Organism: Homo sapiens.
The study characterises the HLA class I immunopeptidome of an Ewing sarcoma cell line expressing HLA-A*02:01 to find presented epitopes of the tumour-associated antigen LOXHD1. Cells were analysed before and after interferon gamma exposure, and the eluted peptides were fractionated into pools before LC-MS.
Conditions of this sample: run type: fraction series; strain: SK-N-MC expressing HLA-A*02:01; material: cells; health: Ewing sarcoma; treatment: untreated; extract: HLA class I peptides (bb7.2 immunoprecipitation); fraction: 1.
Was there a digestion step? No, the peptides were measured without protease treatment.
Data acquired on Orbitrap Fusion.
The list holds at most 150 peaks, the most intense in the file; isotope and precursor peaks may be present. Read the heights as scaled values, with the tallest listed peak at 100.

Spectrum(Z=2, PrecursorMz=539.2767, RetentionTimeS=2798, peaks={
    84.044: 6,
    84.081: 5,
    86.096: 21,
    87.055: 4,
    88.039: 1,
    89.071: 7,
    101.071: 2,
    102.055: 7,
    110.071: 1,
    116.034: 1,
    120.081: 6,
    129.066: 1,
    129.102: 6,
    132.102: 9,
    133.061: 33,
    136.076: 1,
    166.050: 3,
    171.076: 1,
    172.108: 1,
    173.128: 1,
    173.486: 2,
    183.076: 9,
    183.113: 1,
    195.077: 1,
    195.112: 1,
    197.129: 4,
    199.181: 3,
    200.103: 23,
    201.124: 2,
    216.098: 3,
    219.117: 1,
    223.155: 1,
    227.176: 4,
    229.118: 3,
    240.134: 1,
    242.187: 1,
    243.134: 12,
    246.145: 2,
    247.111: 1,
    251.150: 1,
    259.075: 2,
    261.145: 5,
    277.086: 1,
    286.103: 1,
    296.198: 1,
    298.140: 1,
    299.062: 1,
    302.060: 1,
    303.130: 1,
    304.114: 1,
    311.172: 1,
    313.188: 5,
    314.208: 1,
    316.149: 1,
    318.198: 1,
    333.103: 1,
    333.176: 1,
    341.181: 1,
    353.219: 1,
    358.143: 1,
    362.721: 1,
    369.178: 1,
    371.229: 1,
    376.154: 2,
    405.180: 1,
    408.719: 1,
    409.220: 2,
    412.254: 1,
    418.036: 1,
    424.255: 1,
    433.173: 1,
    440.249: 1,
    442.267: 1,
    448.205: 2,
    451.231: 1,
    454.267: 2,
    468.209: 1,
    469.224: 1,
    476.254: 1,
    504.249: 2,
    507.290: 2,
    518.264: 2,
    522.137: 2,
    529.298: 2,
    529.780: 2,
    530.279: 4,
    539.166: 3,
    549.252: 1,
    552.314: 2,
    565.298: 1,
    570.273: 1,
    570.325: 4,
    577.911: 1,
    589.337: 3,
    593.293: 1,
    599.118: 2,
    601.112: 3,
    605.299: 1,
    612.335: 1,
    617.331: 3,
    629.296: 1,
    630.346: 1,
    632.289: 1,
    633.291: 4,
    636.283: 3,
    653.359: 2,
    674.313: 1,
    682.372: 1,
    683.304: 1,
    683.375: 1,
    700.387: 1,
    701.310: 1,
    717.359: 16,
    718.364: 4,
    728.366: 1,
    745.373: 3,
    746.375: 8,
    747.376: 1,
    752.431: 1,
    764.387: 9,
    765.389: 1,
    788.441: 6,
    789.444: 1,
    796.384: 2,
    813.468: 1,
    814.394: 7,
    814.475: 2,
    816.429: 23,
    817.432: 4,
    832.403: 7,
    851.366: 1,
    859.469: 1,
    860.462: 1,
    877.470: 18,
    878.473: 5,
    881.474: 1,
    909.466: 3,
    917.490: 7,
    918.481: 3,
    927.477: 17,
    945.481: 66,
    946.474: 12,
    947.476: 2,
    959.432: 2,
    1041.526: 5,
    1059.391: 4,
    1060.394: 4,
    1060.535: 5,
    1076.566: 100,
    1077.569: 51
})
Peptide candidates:
1. ILSQSTDSLN | 99%
Monoisotopic mass: 1076.5350 Da; Share of listed intensity explained: 29%; Protein match: Rho guanine nucleotide exchange factor 2 (ARHGEF2, Q92974); Residues: 170-179; Species: Homo sapiens; Observed mass: 1076.539 Da; Order not fixed by the main ion series: none
Labelled peaks:
- y1, 133.06
- y2, 246.15
- y3, 333.18
- y4, 448.21
- y5, 549.25
- y6, 636.28
- b2, 227.18
- b3, 314.21
- b4, 442.27
- b5, 529.30
- b6, 630.35
- b7, 745.37
- b8, 832.40
- b9, 945.48
- y1-NH3, 116.03
- y2-NH3, 229.12
- y3-NH3, 316.15
- b3-H2O, 296.20
- b4-H2O, 424.26
- b6-H2O, 612.34
- b8-H2O, 814.39
- b9-H2O, 927.48
- a2, 199.18
- a9, 917.49
- int(STD-H2O), 286.10
- int(SQS), 303.13
- int(STD), 304.11
- imm. Q-NH3, 84.04
- imm. L/I, 86.10
- imm. N, 87.06
- imm. D, 88.04
- imm. Q, 101.07
Likely co-fragmented peptide: AQIKEM[+15.9949]VEL (2+, m/z 538.79): y1 132.10, b2 200.10, y2 261.15, b3 313.19, b5 570.33, b6 717.36, y6 764.39, b7 816.43, y7 877.47